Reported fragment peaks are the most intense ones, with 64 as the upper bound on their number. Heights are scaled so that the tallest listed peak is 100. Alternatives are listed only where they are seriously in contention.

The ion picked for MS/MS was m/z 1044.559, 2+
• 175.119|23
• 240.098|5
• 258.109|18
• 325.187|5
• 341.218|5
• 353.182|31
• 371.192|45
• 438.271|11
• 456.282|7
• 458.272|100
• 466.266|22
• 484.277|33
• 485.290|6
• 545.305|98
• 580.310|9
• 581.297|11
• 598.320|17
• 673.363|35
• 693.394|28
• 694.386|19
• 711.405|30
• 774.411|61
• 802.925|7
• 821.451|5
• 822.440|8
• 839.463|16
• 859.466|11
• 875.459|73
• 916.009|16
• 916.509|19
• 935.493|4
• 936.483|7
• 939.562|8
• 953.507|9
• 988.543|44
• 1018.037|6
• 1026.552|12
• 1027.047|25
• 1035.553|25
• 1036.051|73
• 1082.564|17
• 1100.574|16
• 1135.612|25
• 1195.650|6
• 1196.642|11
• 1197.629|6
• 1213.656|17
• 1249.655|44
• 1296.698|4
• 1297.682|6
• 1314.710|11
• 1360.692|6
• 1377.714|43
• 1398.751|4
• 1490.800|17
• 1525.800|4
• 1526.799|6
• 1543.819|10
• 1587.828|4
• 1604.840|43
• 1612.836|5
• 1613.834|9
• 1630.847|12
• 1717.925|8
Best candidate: EQLINLQNFLTTQSPSVR
Match confidence: 99%
PTMs: none
Chemical formula: C91H150N26O30
Explained intensity: 92%
Bond coverage: 14 of 17
Matched peaks:
175.119 y1
240.098 b2-H2O
258.109 b2
341.218 int(LIN)
353.182 b3-H2O
371.192 b3
456.282 a4
458.272 y4
466.266 b4-H2O
484.277 b4
545.305 y5
580.310 b5-H2O
581.297 b5-NH3
598.320 b5
673.363 y6
693.394 b6-H2O
711.405 b6
774.411 y7
802.925 y14++
821.451 b7-H2O
822.440 b7-NH3
839.463 b7
859.466 y15++
875.459 y8
916.009 y16++
916.509 y16++ 13C
935.493 b8-H2O
936.483 b8-NH3
953.507 b8
988.543 y9
1035.553 p-H2O++
1036.051 p-NH3++
1082.564 b9-H2O
1100.574 b9
1135.612 y10
1195.650 b10-H2O
1196.642 b10-NH3
1213.656 b10
1249.655 y11
1296.698 b11-H2O
1297.682 b11-NH3
1314.710 b11
1360.692 y12-NH3
1377.714 y12
1490.800 y13
1525.800 b13-H2O
1526.799 b13-NH3
1543.819 b13
1587.828 y14-NH3
1604.840 y14
1612.836 b14-H2O
1613.834 b14-H2O 13C
1630.847 b14
1717.925 y15

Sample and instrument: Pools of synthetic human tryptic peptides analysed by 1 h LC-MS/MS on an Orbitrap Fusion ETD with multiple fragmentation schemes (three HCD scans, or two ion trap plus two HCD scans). Experimental condition: run type: standard. The data were collected using HCD fragmentation. No biological sample was used; the peptides were synthesised.